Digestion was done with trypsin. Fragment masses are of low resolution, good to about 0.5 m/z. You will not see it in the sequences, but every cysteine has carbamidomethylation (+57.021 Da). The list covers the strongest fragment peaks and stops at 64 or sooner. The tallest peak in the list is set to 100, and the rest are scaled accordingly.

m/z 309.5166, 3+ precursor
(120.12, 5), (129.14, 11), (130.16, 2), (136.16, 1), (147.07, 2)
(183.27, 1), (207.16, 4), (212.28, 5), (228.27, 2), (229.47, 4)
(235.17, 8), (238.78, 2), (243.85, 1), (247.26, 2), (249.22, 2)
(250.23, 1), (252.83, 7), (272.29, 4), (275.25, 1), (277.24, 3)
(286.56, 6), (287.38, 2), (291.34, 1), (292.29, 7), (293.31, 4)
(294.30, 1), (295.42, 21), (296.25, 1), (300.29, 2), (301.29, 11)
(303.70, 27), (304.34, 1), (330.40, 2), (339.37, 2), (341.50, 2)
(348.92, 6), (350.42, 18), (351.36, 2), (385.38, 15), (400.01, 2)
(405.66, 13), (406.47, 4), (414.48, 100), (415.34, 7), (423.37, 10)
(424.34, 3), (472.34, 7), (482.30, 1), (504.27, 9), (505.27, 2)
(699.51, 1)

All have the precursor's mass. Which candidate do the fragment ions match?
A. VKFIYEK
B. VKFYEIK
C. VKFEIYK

Answer: C, VKFEIYK. The matched b and y ions number 5 for A, 6 for B and 9 for C.

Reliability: 0.98
Peak labels:
120.12 imm. F
129.14 y1-18
147.07 y1
212.28 y3(2+)
228.27 b2
252.83 b4(2+)
303.70 precursor-18(3+)
350.42 y5(2+)
405.66 y6-18(2+) or y6-17(2+)
414.48 y6(2+)
423.37 y3
424.34 y3 iso1
504.27 b4
505.27 b4 iso1